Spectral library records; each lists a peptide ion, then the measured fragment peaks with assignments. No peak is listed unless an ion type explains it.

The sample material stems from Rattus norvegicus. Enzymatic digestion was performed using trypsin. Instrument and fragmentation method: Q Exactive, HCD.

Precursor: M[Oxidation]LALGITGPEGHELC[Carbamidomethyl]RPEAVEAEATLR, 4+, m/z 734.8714
143.118 14 int LG-28
157.133 9 int LA-28
171.113 8 int LG
175.119 9 y1
185.129 8 int LA
197.129 18 b2-64
215.141 3 int IT
227.103 3 int PE
233.132 100 a2
242.150 18 int ALG
254.151 3 int GIT-18
261.127 98 b2
268.165 17 b3-64
272.160 8 int GIT
284.125 3 int GPE
284.196 3 int LGI
304.168 6 a3
314.154 4 b3-18
329.182 4 int GITG
332.164 85 b3
355.235 6 int LALG
381.251 3 b4-64
385.174 2 int TGPE
385.244 2 int LGIT
438.272 4 b5-64
445.246 4 b4
460.288 10 y4
502.269 5 b5
589.333 2 y5
627.645 2 y16^3
646.656 3 y17^3
660.368 7 y6
671.363 3 y12^2
718.873 3 precursor-64^4
722.021 10 y19^3
741.028 18 y20^3
751.372 4 y13^2
751.871 4 y13^2 isotope
774.709 29 y21^3
789.413 6 y7
807.917 9 y14^2
812.406 7 y22^3
831.413 27 y23^3
863.434 5 y15-18^2
869.114 14 y24^3
872.443 11 y15^2
892.794 10 y25^3
940.966 10 y16^2
959.510 5 y9
969.480 17 y17^2
1034.002 4 y18^2
1082.525 20 y19^2
1111.038 27 y20^2
1153.045 4 y21-17^2
1161.569 30 y21^2
1185.606 9 y11
1246.613 3 y23^2
1247.116 7 y23^2 isotope
Assignment confidence: 99%

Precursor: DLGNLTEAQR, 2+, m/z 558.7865
158.092 21 y1-17
175.119 100 y1
201.124 94 a2
229.119 29 b2
285.157 7 int LGN
286.141 23 b3
303.177 9 y2
372.191 21 a4
374.216 13 y3
400.186 7 b4
503.259 22 y4
604.307 42 y5
717.391 21 y6
871.430 15 y8-17
888.454 47 y8
Assignment confidence: 99%

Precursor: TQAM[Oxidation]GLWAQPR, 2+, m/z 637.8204
171.113 9 int GL
175.119 23 y1
202.119 8 a2
212.104 11 b2-18
213.088 12 b2-17
219.080 9 int AM[Oxidation]
226.120 13 int QP
230.113 100 b2
255.146 18 y2-17
272.172 59 y2
276.102 10 int AM[Oxidation]G
301.151 38 b3
400.230 16 y3
471.266 37 y4
657.345 80 y5
770.433 17 y6
827.452 63 y7
910.485 25 y8-64
974.478 29 y8
981.525 81 y9-64
1045.522 65 y9
Assignment confidence: 99%

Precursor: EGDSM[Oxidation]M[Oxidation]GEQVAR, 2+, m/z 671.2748
175.119 100 y1
235.074 16 int SM[Oxidation]
246.157 80 y2
284.088 21 b3-18
345.224 38 y3
371.124 16 b4-18
473.284 43 y4
518.155 18 b5-18
602.325 18 y5
659.344 86 y6
806.383 54 y7
Assignment confidence: 99%

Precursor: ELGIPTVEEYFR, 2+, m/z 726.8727
143.117 12 int LG-28
171.113 4 int LG
173.129 3 int TV-28
175.119 6 y1
181.097 2 int PT-18
183.112 1 int TV-18
183.150 2 int IP-28
199.109 4 int PT
201.124 4 int TV
211.145 2 int IP
215.139 14 a2
225.123 29 b2-18
243.134 8 b2
282.145 8 b3-18
300.155 28 b3
322.185 1 y2
385.245 7 a4
413.240 1 b4
427.220 1 int PTVE
485.248 4 y3
520.754 6 y8^2
614.291 3 y4
743.333 4 y5
839.443 13 b8
842.395 5 y6
943.454 7 y7
1022.488 2 y8-18
1023.471 2 y8-17
1040.504 100 y8
1210.609 7 y10
Assignment confidence: 99%